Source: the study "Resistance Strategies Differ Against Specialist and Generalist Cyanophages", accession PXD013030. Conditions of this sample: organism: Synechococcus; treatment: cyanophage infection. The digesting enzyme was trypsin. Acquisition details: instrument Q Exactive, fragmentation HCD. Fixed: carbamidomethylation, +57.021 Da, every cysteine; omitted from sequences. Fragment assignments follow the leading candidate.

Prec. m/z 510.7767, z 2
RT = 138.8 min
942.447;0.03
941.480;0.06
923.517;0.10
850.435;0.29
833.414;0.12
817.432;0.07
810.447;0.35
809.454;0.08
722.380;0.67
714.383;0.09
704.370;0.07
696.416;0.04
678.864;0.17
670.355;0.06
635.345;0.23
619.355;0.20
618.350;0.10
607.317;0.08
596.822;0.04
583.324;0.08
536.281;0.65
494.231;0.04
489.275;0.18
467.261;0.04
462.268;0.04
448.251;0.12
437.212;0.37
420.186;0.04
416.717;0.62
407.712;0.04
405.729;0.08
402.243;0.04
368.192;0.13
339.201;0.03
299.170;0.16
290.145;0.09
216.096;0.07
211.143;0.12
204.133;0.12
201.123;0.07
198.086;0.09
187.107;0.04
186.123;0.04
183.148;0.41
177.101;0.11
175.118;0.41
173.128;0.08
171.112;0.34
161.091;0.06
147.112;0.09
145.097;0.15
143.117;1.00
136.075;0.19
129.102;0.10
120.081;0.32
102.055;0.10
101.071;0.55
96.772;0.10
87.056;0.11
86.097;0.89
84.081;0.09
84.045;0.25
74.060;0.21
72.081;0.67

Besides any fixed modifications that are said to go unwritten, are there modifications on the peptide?
No, there is none to report.

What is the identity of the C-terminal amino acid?
R, arginine.

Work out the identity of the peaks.
175.118 y1+ | 290.145 y2+ | 437.212 y3+ | 536.281 y4+ | 635.345 y5+ | 722.380 y6+ | 850.435 y7+ | 171.112 b2+ | 299.170 b3+ | 420.186 y3-NH3+ | 704.370 y6-H2O+ | 833.414 y7-NH3+ | 416.717 y7-H2O++ | 368.192 b4-H2O+ | 467.261 b5-H2O+ | 714.383 b7-NH3+ | 143.117 a2+ | 187.107 internal SV | 198.086 internal QS-H2O | 216.096 internal QS | 72.081 imm V | 84.045 imm Q-NH3 | 86.097 imm L/I | 101.071 imm Q | 120.081 imm F

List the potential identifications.
GIQSVVFDR [99%]

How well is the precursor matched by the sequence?
Referenced to the computed m/z of 510.7773, the error is -1.1 ppm.

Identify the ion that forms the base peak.
The ion a2+ accounts for m/z 143.117: the first 2 residues (GI), charge 1+, minus CO.

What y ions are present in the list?
y1, y2, y3, y4, y5, y6 and y7.

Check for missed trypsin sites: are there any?
No missed cleavages.